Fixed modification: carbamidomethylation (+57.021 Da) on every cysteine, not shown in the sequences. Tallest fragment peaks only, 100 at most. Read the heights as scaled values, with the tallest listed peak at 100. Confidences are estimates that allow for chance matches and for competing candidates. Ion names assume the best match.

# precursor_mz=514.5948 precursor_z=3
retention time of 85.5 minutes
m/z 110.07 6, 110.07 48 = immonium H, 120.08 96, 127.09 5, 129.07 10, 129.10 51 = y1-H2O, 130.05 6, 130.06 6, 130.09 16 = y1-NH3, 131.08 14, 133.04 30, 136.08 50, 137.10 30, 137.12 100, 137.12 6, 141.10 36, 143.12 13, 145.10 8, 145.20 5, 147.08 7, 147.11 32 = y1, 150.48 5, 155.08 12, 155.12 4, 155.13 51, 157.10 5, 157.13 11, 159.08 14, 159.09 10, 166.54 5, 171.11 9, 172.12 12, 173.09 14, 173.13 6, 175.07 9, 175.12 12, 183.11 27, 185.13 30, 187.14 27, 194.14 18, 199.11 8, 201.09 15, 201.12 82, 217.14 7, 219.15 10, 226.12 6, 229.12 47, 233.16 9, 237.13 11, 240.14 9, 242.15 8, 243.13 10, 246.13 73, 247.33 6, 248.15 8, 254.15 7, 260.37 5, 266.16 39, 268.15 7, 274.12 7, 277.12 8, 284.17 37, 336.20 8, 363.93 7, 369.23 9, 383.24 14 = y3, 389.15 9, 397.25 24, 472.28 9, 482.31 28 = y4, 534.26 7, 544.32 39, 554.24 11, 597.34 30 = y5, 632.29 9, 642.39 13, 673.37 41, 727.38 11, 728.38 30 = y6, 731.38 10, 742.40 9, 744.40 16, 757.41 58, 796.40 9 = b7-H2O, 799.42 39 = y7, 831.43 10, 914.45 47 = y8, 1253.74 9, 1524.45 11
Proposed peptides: {"[Carbamyl]-ESVRIDAMDVHVK": 0.95}
Elemental formula: C64H108N20O22S; Calculated mass: 1540.7668 Da; Matched intensity: 19%; Source protein: Prolow-density lipoprotein receptor-related protein 1 (LRP1, Q07954); Position in protein: 3898-3910; Taxon: Homo sapiens; Observed mass: 1540.763 Da; Order not shown by the fragments: E1-I5, H11-V12

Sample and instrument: Species: Homo sapiens. Conditions of this sample: material: eutopic endometrial stromal cells; method: SILAC spike-in standard, Q Exactive LC-MS/MS. Fragmentation used: HCD.